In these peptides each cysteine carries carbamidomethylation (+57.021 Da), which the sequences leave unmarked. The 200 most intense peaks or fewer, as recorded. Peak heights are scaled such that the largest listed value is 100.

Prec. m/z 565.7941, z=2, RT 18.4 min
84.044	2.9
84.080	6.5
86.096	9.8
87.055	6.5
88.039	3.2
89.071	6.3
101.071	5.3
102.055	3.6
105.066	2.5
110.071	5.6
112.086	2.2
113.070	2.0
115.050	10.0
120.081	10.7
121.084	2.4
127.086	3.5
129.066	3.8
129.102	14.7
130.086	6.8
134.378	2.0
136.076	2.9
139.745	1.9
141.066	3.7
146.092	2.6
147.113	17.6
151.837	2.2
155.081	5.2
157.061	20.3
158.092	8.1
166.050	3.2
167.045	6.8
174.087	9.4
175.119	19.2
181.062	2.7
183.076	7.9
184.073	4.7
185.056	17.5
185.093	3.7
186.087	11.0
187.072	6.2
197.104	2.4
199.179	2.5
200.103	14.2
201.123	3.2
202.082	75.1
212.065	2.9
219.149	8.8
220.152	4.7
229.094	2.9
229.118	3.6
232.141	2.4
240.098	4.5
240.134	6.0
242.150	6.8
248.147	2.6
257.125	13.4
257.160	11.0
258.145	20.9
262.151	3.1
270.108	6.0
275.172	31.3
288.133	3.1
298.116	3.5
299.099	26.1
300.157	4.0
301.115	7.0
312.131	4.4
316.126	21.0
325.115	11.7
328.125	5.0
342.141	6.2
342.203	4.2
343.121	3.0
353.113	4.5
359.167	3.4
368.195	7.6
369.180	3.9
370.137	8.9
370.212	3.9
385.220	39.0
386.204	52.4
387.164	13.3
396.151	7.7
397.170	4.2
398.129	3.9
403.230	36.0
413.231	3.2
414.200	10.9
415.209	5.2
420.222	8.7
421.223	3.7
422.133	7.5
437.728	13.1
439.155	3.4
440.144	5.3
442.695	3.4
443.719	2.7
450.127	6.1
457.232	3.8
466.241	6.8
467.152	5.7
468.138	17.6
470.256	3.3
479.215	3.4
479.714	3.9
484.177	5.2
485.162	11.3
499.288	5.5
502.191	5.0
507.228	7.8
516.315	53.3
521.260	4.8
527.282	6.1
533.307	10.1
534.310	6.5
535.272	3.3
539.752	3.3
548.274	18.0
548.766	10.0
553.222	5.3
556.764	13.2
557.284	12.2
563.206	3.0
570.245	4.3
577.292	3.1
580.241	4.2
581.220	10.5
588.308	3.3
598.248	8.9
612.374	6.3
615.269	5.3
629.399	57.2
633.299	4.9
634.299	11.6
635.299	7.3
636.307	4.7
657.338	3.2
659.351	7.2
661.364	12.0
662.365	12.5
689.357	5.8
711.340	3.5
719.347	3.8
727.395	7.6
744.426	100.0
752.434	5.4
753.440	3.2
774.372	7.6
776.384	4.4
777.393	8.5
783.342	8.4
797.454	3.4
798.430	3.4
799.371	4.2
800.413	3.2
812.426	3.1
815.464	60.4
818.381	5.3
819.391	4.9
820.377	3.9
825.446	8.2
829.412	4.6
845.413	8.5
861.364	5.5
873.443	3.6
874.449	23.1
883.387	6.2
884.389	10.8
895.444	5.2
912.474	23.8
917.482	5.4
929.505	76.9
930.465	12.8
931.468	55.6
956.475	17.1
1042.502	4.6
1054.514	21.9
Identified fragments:
- 147.113: y1
- 275.172: y2
- 403.230: y3
- 516.315: y4
- 629.399: y5
- 744.426: y6
- 815.464: y7
- 929.505: y8
- 202.082: b2
- 316.126: b3
- 387.164: b4
- 502.191: b5
- 615.269: b6
- 129.102: y1-18
- 130.086: y1-17
- 257.160: y2-18
- 258.145: y2-17
- 385.220: y3-18
- 386.204: y3-17
- 499.288: y4-17
- 612.374: y5-17
- 727.395: y6-17
- 797.454: y7-18
- 798.430: y7-17
- 912.474: y8-17
- 184.073: b2-18
- 185.056: b2-17
- 298.116: b3-18
- 299.099: b3-17
- 370.137: b4-17
- 484.177: b5-18
- 485.162: b5-17
- 598.248: b6-17
- 174.087: a2
- 288.133: a3
- 359.167: a4
- 557.284: precursor-17(2+)
- 158.092: int(NA-28)
- 186.087: int(NA)
- 201.123: int(DL-28)
- 229.094: int(NN)
- 229.118: int(DL)
- 242.150: int(IQ)
- 257.125: int(QQ)
- 300.157: int(ADL)
- 301.115: int(NAD)
- 342.203: int(DLI)
- 370.212: int(IQQ)
- 414.200: int(NADL)
- 84.044: Imm-Q-17
- 84.080: Imm-K-17
- 86.096: Imm-L/I
- 87.055: Imm-N
- 88.039: Imm-D
- 101.071: Imm-Q
Hits:
  SNNADLIQQK (confident)
PTMs: none
Elemental formula: C46H79N15O18
Monoisotopic mass: 1129.5728 Da
Share of listed intensity explained: 54%
Source protein: V-type proton ATPase subunit a (TGME49_232830, A0A125YQ93)
Position in protein: 119-128
Organism: Toxoplasma gondii
Order not fixed by the main ion series: S1-N2
Probable co-eluting peptide: GEVADAEAVNR, 2+, precursor 565.77. Ions: y1 175.119, b2 187.072, y5 588.308, y6 659.351, y7 774.372, y8 845.413

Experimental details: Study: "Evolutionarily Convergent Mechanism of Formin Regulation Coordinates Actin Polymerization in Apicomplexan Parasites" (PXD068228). Organism: Toxoplasma gondii ME49. Sample details: strain: ME49; extract: in-gel tryptic digest. Protease for the digest: trypsin. Tandem mass spectra were obtained on Orbitrap Eclipse.